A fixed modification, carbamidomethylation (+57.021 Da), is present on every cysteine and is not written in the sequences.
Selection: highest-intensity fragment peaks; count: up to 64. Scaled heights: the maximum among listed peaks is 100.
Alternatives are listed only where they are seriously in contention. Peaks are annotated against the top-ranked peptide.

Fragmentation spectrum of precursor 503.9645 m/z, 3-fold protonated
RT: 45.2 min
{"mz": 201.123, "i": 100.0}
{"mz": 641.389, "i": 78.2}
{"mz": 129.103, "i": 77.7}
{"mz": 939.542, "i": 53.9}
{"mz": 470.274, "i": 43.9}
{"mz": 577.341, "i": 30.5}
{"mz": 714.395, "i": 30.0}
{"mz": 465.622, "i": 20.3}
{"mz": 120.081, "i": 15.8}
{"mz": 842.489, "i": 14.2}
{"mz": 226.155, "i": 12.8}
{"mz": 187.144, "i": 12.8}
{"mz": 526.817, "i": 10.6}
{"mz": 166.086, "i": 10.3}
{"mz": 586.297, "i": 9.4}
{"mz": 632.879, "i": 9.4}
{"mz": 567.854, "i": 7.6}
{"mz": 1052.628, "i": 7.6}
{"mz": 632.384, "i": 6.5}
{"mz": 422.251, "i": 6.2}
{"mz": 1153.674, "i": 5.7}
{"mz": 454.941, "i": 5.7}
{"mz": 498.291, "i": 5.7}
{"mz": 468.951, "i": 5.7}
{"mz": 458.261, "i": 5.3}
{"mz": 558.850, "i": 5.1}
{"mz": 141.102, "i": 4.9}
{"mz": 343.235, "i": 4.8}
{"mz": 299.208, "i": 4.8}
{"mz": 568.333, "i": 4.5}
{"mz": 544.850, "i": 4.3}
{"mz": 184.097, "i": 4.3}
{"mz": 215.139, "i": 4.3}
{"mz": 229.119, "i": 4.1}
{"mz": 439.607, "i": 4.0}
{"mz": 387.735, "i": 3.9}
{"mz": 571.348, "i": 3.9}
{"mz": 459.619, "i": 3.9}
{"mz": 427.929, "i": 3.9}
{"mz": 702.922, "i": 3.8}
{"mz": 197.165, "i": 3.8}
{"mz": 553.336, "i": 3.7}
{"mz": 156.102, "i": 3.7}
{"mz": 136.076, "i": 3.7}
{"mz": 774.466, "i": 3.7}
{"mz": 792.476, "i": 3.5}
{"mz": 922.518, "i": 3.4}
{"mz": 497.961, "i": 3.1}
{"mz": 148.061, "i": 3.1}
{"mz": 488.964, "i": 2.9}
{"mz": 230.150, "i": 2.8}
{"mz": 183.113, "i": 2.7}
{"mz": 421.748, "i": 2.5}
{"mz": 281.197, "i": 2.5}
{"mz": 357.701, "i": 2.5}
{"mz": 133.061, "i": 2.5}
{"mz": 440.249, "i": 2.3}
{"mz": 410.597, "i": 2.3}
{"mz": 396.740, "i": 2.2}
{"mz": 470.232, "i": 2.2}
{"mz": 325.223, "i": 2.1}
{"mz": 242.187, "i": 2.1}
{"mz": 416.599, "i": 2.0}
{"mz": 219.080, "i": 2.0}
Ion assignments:
a2 201.123
y10(2+) 641.389
y7 939.542
y7(2+) 470.274
y9(2+) 577.341
y5 714.395
y11(3+) 465.622
F immonium 120.081
y6 842.489
internal PK 226.155
internal TL-CO 187.144
y8(2+) 526.817
y1 166.086
y4 586.297
y10-NH3(2+) 632.879
y8 1052.628
y10-H2O(2+) 632.384
y9 1153.674
parent-NH3(3+) 498.291
b4 458.261
internal IKT 343.235
y9-H2O(2+) 568.333
internal TL 215.139
b2 229.119
b5 571.348
y10(3+) 427.929
b5-H2O 553.336
Y immonium 136.076
internal PKKRTY 774.466
y7-NH3 922.518
parent-H2O(3+) 497.961
internal KT 230.150
y6(2+) 421.748
y5(2+) 357.701
b4-H2O 440.249
internal IKT-H2O 325.223
internal IK 242.187
Candidate peptides:
* DIKTLPKKRTYF (0.99)
Calculated monoisotopic mass: 1508.8715 Da | Error: +0.1 ppm | Bond coverage: 9 of 11 | Organism: Trichoplusia ni | Precursor neutral mass: 1508.872 Da | Residues whose order the peaks leave open: R9-Y11

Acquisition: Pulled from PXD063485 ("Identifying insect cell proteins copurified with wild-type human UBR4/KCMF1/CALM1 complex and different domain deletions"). The biological material was derived from Trichoplusia ni. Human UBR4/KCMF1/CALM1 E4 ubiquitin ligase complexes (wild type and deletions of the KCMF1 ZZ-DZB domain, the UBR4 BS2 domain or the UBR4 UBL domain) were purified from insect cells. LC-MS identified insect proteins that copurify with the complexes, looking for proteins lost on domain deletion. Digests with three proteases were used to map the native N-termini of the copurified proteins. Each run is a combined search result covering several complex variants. Sample details: strain: High Five cells; material: purified recombinant human UBR4/KCMF1/CALM1 complex with copurified insect proteins; extract: HisTrap affinity and size-exclusion purification. Peptides were generated by digestion with Asp-N. Measured on Orbitrap Exploris 480 (HCD).